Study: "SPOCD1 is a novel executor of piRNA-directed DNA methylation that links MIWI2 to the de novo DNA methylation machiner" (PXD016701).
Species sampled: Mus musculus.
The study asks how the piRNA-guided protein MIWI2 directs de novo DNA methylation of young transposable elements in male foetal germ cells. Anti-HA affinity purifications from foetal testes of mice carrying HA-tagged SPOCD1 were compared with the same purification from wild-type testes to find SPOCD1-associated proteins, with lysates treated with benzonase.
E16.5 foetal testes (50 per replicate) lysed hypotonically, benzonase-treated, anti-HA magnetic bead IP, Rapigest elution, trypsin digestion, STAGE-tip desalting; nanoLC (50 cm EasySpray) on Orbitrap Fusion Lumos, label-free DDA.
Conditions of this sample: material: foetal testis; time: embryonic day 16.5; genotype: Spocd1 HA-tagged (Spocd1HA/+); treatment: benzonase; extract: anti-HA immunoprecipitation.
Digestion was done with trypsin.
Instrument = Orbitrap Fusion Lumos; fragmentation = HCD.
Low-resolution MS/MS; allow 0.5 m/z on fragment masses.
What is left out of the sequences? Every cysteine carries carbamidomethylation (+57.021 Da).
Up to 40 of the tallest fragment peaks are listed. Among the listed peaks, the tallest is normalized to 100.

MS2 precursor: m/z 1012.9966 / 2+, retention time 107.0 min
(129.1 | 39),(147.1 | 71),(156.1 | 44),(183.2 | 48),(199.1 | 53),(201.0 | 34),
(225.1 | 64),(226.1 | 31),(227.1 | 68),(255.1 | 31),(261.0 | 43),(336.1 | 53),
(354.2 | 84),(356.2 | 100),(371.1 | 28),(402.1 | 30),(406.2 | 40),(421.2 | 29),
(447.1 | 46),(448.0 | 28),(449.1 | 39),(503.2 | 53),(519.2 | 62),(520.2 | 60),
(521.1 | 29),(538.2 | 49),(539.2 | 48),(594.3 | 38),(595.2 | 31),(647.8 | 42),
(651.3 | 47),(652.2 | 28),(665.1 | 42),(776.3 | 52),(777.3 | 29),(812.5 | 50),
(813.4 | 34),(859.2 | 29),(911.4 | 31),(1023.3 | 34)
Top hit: LLEYIQEISCASDQVEK (confidence 90%)
Mods: only the fixed ones; Theoretical neutral mass: 2023.9772 Da; From protein: Hyaluronan mediated motility receptor (Hmmr, Q00547); Protein positions: 234-250; Measured neutral mass: 2023.979 Da; Order not fixed by the main ion series: I5-I8, S9-C10, A11-D13, Q14-E16
Fragment ions:
(129.1 | 39) <y1-H2O>,(147.1 | 71) <y1>,(156.1 | 44) <none>,(183.2 | 48) <none>,(199.1 | 53) <a2>,(201.0 | 34) <none>,
(225.1 | 64) <none>,(226.1 | 31) <none>,(227.1 | 68) <b2>,(255.1 | 31) <none>,(261.0 | 43) <none>,(336.1 | 53) <none>,
(354.2 | 84) <none>,(356.2 | 100) <b3>,(371.1 | 28) <none>,(402.1 | 30) <none>,(406.2 | 40) <none>,(421.2 | 29) <none>,
(447.1 | 46) <none>,(448.0 | 28) <none>,(449.1 | 39) <none>,(503.2 | 53) <y4>,(519.2 | 62) <b4>,(520.2 | 60) <none>,
(521.1 | 29) <none>,(538.2 | 49) <none>,(539.2 | 48) <none>,(594.3 | 38) <none>,(595.2 | 31) <none>,(647.8 | 42) <none>,
(651.3 | 47) <none>,(652.2 | 28) <none>,(665.1 | 42) <none>,(776.3 | 52) <y7>,(777.3 | 29) <y7 iso1>,(812.5 | 50) <none>,
(813.4 | 34) <none>,(859.2 | 29) <none>,(911.4 | 31) <none>,(1023.3 | 34) <y9>